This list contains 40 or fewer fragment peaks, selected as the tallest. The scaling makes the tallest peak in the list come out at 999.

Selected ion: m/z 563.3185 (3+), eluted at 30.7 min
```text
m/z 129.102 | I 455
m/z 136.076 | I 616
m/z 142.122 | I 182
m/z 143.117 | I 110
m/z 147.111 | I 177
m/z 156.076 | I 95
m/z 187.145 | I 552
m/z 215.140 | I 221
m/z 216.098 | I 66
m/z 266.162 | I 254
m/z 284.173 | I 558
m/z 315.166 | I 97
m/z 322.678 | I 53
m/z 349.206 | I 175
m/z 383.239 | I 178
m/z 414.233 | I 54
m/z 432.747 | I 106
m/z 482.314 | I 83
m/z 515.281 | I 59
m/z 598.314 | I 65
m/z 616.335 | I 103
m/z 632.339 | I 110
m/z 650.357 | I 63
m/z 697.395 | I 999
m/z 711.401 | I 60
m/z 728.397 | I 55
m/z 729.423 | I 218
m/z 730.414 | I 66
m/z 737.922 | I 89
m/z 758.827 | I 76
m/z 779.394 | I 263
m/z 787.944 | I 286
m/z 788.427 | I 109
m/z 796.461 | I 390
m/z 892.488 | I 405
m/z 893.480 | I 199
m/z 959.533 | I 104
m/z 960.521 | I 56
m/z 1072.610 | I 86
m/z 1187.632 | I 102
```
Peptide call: ITGTKDLYVSQVVHK
Confidence: 99%
Mods: none
Chemical formula: C76H126N20O23
Precursor error: +1.9 ppm
Backbone bonds with an ion: 11 of 14
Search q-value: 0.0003
Order not shown by the fragments: G3-K5, S10-Q11
Fragment annotation: y1-H2O 129.102, Y immonium 136.076, y1 147.111, a2 187.145, b2 215.140, int SQ 216.098, y2-H2O 266.162, y2 284.173, int VSQ 315.166, y6 2+ 349.206, y3 383.239, y4 482.314, b6-H2O 598.314, b6 616.335, y6 697.395, b7-H2O 711.401, y13-H2O 2+ 728.397, b7 729.423, y14 2+ 787.944, y7 796.461, b8 892.488, y8 959.533, y9 1072.610, y10 1187.632

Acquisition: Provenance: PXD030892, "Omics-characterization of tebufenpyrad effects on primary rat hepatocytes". The sample is from Rattus norvegicus. Recorded for this sample: treatment: vehicle (DMSO); dose: 0 µM (1% DMSO); time: 24 h. The digest was prepared with trypsin. The measurements were made on Q Exactive.